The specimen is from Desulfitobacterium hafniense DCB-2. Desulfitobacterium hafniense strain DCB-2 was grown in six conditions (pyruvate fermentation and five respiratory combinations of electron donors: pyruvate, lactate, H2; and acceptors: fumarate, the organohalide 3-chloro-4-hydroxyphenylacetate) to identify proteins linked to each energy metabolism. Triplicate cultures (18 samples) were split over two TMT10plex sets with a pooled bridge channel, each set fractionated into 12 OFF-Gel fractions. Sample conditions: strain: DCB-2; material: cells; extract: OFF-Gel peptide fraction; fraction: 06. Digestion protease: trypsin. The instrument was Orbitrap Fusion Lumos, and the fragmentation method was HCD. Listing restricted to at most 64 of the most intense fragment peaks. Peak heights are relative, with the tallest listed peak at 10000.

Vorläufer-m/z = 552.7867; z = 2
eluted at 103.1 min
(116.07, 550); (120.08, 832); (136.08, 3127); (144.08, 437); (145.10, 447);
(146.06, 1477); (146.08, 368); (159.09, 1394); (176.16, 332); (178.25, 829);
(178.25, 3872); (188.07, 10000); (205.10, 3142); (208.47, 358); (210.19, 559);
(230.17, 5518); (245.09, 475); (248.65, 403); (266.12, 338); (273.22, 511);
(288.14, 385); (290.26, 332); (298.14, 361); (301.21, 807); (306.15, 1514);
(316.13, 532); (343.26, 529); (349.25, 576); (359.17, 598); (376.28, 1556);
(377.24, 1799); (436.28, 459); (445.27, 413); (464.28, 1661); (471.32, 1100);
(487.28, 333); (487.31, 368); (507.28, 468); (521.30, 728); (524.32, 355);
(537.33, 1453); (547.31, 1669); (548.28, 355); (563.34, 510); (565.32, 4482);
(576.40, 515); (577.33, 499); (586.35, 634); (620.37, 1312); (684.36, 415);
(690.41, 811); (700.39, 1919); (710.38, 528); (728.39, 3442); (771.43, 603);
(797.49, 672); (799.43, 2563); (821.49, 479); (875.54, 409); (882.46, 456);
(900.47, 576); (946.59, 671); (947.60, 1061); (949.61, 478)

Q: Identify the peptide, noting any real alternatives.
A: (+229.16)-FSTYATW
How sure: 0.99

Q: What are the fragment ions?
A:
| m/z | ion |
|---|---|
| 120.08 | Imm-F |
| 136.08 | Imm-Y |
| 159.09 | Imm-W |
| 205.10 | y1 |
| 230.17 | tag ion |
| 288.14 | y2-18 |
| 306.15 | y2 |
| 349.25 | a1 |
| 359.17 | y3-18 |
| 377.24 | b1 |
| 436.28 | a2 |
| 464.28 | b2 |
| 537.33 | a3 |
| 547.31 | b3-18 |
| 565.32 | b3 |
| 700.39 | a4 |
| 710.38 | b4-18 |
| 728.39 | b4 |
| 771.43 | a5 |
| 799.43 | b5 |
| 882.46 | b6-18 |
| 900.47 | b6 |

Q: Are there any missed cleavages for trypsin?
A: No missed sites.

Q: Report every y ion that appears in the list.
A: y1 and y2.